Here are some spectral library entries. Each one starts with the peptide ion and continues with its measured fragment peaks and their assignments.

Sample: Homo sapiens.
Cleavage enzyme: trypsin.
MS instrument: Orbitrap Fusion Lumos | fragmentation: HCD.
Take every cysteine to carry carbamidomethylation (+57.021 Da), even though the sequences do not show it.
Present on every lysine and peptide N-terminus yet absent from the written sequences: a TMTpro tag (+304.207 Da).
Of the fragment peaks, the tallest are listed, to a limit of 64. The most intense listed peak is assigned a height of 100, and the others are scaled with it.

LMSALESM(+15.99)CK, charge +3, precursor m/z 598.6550
(149.485,5)
(149.490,4)
(149.495,5)
(149.500,5)
(149.505,5)
(149.510,9)
(149.515,9)
(149.520,17)
(149.525,14)
(149.530,21)
(149.536,43)
(149.541,36)
(149.546,14)
(149.551,17)
(149.557,14)
(149.562,9)
(149.567,9)
(149.572,4)
(149.576,6)
(149.581,4)
(149.586,5)
(149.591,4)
(153.065,4)
(154.049,6)
(171.076,5)
(178.403,6)
(178.410,15)
(230.169,6)
(235.074,6) "SM(+15.99) internal"
(243.133,5) "LE internal"
(305.214,9) "intact tag"
(306.178,6) "y2++"
(309.683,8)
(312.155,4)
(328.095,5)
(345.202,8)
(347.697,7) "y3-CH4SO++"
(379.696,8) "y3++"
(382.207,4)
(388.287,6)
(390.303,5) "a1+"
(391.213,7)
(418.298,22) "b1+"
(451.320,50) "y1+"
(549.338,15) "b2+"
(611.350,76) "y2+"
(618.360,22) "b3-H2O+"
(636.370,35) "b3+"
(679.413,10) "a4+"
(689.397,14) "b4-H2O+"
(694.388,10) "y3-CH4SO+"
(706.407,4)
(707.408,100) "b4+"
(758.385,8) "y3+"
(763.408,4)
(781.419,15) "y4-CH4SO+"
(792.496,5) "a5+"
(820.491,39) "b5+"
(845.417,11) "y4+"
(892.452,4)
(910.462,5) "y5-CH4SO+"
(949.534,20) "b6+"
(1018.556,7) "b7-H2O+"
(1036.565,5) "b7+"
Match confidence: firm, 99%

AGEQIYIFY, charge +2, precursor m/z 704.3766
(110.071,4)
(119.049,2)
(120.081,36) "Imm-F"
(136.076,48) "Imm-Y"
(165.055,2)
(178.407,19)
(182.081,5) "y1+"
(187.071,2) "GE internal"
(187.144,1)
(230.170,2)
(233.128,2)
(233.165,6) "IF-CO internal"
(249.160,7) "IY-CO internal"
(261.160,2) "IF internal"
(277.154,2) "IY internal"
(281.661,5)
(283.144,2)
(290.175,2)
(297.119,1) "GEQ-H2O internal"
(305.214,3) "intact tag"
(315.130,1) "GEQ internal"
(329.149,17) "y2+"
(345.691,7)
(376.252,10) "b1+"
(388.235,1)
(402.233,4)
(433.273,8) "b2+"
(451.320,2)
(534.321,1) "a3+"
(562.316,17) "b3+"
(562.352,15)
(579.342,4)
(580.342,4)
(631.410,3)
(637.400,1)
(659.856,1)
(662.380,5) "a4+"
(667.863,3)
(672.363,1) "b4-H2O+"
(679.410,4)
(681.860,5)
(689.372,2)
(690.374,100) "b4+"
(749.394,2)
(759.468,1)
(763.392,3)
(775.463,10) "a5+"
(778.479,4)
(785.449,1) "b5-H2O+"
(802.457,2)
(803.458,85) "b5+"
(836.925,1)
(837.427,2)
(925.546,1)
(938.526,8) "a6+"
(966.521,45) "b6+"
(1051.610,2) "a7+"
(1054.588,1)
(1079.605,6) "b7+"
(1225.653,4)
Match confidence: firm, 99%

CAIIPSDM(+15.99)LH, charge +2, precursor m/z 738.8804
(110.071,25) "Imm-H"
(136.076,5)
(156.077,72) "y1+"
(175.119,3)
(178.405,36)
(178.412,13)
(230.170,6)
(251.150,4) "y2-H2O+"
(269.161,14) "y2+"
(274.187,8)
(282.108,6) "PSD-H2O internal"
(290.080,3)
(300.119,12) "PSD internal"
(305.214,4) "intact tag"
(352.198,5) "y3-CH4SO+"
(383.156,10)
(416.196,4) "y3+"
(434.257,2)
(437.250,2) "a1+"
(447.154,11) "PSDM(+15.99) internal"
(451.320,4)
(465.245,10) "b1+"
(467.225,3) "y4-CH4SO+"
(468.245,3)
(496.239,3)
(508.287,2) "a2+"
(532.244,4)
(536.282,21) "b2+"
(560.238,7) "PSDM(+15.99)L internal"
(576.331,3)
(621.371,8) "a3+"
(633.299,3)
(646.409,4)
(649.366,70) "b3+"
(651.309,30) "y6-CH4SO+"
(662.362,2)
(671.841,2)
(697.297,3) "y6-H2O+"
(697.875,3)
(705.376,10)
(706.393,3)
(706.880,32) "p-CH4SO++"
(714.378,7)
(715.307,18) "y6+"
(734.455,9) "a4+"
(761.448,2)
(762.450,100) "b4+"
(764.392,5) "y7-CH4SO+"
(804.442,6)
(828.391,3) "y7+"
(831.441,2)
(946.533,3) "b6+"
(1033.566,2) "a7+"
(1061.561,17) "b7+"
(1093.514,3)
(1144.597,8) "b8-CH4SO+"
(1208.594,5) "b8+"
(1251.616,3)
(1255.623,2)
(1256.628,2)
(1257.677,6) "b9-CH4SO+"
(1315.636,2)
(1316.630,3)
(1321.674,3) "b9+"
Match confidence: firm, 99%

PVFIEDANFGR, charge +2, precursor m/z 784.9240
(110.071,11)
(120.081,21) "Imm-F"
(136.075,11)
(158.092,6) "y1-NH3+"
(159.091,8)
(175.119,12) "y1+"
(178.406,100)
(178.413,6)
(230.170,21)
(232.176,7)
(233.180,10)
(305.214,26) "intact tag"
(362.182,6) "y3-NH3+"
(390.177,7) "ANFG internal"
(418.298,11)
(451.320,28)
(473.341,11) "a2+"
(501.335,21) "b2+"
(508.341,9)
(562.351,6)
(564.288,81) "y5+"
(579.378,8)
(623.367,8)
(648.403,20) "b3+"
(660.339,7)
(660.425,5)
(679.315,14) "y6+"
(709.874,8)
(742.442,12)
(753.484,37)
(755.356,5)
(761.488,11) "b4+"
(776.419,7)
(805.401,5)
(809.360,6)
(853.435,5)
(869.399,10)
(890.531,5) "b5+"
(891.536,6) "b5+ isotope"
(894.439,6)
(921.442,5) "y8+"
(922.443,11)
(966.520,7)
(1004.560,6)
(1005.558,20) "b6+"
(1006.560,22) "b6+ isotope"
(1068.508,9) "y9+"
(1069.512,29)
(1168.581,15)
(1191.639,12)
(1265.634,27)
(1337.669,11)
(1340.676,15)
(1345.825,6)
(1350.841,6)
(1391.682,12)
(1395.706,7)
(1397.696,10)
(1407.709,32)
(1408.707,68)
(1409.705,93)
(1412.717,59)
(1413.721,62)
(1414.723,81)
Match confidence: firm, 99%

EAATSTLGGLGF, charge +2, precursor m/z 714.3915
(149.462,7)
(149.472,7)
(149.482,8)
(149.487,11)
(149.491,8)
(149.496,12)
(149.501,9)
(149.506,14)
(149.511,21)
(149.516,22)
(149.521,39)
(149.526,30)
(149.530,52)
(149.536,100)
(149.541,80)
(149.546,32)
(149.551,39)
(149.556,31)
(149.561,20)
(149.566,20)
(149.571,9)
(149.576,13)
(149.581,10)
(149.585,10)
(149.591,11)
(149.600,8)
(149.610,7)
(166.086,10) "y1+"
(178.408,62)
(223.107,14) "y2+"
(228.134,7) "LGG internal"
(230.170,7)
(305.214,7) "intact tag"
(339.193,10)
(364.698,16)
(404.283,12)
(406.216,8)
(415.222,37)
(424.227,30)
(434.257,10) "b1+"
(451.320,9)
(457.767,7)
(475.319,11)
(480.769,14)
(505.294,15) "b2+"
(576.331,38) "b3+"
(588.403,9)
(659.367,8) "b4-H2O+"
(677.378,32) "b4+"
(735.472,10)
(746.400,24) "b5-H2O+"
(764.411,15) "b5+"
(829.437,9)
(840.515,8)
(847.447,41) "b6-H2O+"
(865.458,35) "b6+"
(960.532,8) "b7-H2O+"
(978.542,9) "b7+"
(1035.564,14) "b8+"
(1092.585,41) "b9+"
(1266.774,11)
(1267.773,12)
(1270.785,8)
(1272.789,10)
Match confidence: firm, 99%